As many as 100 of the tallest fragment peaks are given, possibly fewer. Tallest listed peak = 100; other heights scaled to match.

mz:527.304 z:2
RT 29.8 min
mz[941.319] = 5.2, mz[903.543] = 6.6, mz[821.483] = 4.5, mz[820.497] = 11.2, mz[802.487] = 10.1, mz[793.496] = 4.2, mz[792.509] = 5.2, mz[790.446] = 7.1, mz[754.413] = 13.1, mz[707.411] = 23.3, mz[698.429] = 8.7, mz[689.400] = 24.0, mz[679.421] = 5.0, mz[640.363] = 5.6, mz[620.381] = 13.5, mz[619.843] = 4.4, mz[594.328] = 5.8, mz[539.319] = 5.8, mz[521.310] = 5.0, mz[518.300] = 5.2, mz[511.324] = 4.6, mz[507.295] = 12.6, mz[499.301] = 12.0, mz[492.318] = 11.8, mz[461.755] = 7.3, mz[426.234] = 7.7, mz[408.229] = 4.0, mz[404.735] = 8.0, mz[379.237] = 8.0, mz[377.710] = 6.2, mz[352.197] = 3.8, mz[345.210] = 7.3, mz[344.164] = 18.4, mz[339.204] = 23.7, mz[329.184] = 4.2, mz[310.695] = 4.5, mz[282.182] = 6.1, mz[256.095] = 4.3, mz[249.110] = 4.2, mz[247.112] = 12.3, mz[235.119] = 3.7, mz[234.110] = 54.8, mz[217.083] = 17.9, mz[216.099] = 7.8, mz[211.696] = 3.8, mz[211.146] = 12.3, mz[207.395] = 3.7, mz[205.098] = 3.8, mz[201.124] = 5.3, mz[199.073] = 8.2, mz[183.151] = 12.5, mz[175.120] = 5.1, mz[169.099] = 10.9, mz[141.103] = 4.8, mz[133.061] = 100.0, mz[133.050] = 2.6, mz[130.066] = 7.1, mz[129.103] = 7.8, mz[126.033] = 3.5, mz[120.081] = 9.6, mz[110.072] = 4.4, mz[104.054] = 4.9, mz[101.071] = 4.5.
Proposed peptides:
1. IPAPIQSLTN, confident
Modified residues: none
Elemental formula: C47H80N12O15
Bonds covered: 8 of 9
Protein: UPF0210 protein SAMN02745219_00114 (SAMN02745219_00114, A0A1M6AEU4)
Location: 443-452
Precursor neutral mass: 1052.593 Da
Residues the ladder does not order: I1-P2
Labelled peaks: Q immonium (101.071); y1 (133.061); PA-28 internal (141.103); PA internal (169.099); a2 (183.151); SL internal (201.124); b2 (211.146); y2-18 (216.099); y2-17 (217.083); y2 (234.110); b3 (282.182); y3-18 (329.184); PIQ internal (339.204); b4 (379.237); PIQS internal (426.234); b5 (492.318); PAPIQ internal (507.295); precursor-18^2 (518.300); PIQSL internal (539.319); PAPIQS internal (594.328); b6 (620.381); a7 (679.421); b7-18 (689.400); b7 (707.411); y7-18 (754.413); b8-18 (802.487); b8 (820.497); b9-18 (903.543)

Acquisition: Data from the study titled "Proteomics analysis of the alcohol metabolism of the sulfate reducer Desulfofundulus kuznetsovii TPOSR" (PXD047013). The specimen is from Desulfofundulus sp. TPOSR. The sample: strain: TPOSR (DSM 110707); genome: GCF_011393055.1; material: cells; treatment: lactate (20 mM) as electron donor; time: mid-exponential phase. Peptides were produced with trypsin as the protease. Note that the data were acquired on Orbitrap Exploris 480 with HCD fragmentation.